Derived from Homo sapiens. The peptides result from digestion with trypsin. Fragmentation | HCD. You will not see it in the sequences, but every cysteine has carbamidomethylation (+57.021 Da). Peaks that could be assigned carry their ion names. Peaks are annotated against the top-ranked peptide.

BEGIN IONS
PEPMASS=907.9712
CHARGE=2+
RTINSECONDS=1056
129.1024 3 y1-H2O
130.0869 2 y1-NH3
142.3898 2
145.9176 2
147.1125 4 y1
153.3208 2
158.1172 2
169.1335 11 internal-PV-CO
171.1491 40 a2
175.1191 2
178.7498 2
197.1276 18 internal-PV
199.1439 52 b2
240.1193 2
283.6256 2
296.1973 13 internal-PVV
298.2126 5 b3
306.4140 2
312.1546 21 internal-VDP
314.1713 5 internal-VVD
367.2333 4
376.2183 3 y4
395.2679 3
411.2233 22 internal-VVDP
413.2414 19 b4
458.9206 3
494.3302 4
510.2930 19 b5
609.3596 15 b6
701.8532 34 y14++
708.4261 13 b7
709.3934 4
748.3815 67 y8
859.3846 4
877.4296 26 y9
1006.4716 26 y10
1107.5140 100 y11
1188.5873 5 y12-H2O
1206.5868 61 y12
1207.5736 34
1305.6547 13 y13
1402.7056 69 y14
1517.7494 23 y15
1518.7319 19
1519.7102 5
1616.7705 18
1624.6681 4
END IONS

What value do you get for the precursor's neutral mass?
It is 1813.928 Da, since (m/z − 1.00728) × 2 gives that value.

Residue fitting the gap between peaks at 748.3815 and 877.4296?
Gap of 129.0481 observed, consistent with residue mass 129.0426 for glutamine (Q) with deamidation.

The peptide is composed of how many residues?
Number of residues: 18.

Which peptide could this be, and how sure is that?
VVVDPVVTEQ[Deamidated]PSTSSAAK
P(correct): 99%
Not ruled out: none found

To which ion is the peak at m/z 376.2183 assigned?
The signal at m/z 376.2183 corresponds to y4, namely the last 4 residues (SAAK), charge 1+.

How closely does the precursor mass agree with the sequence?
The error is -1.7 ppm, given a calculated m/z of 907.9727.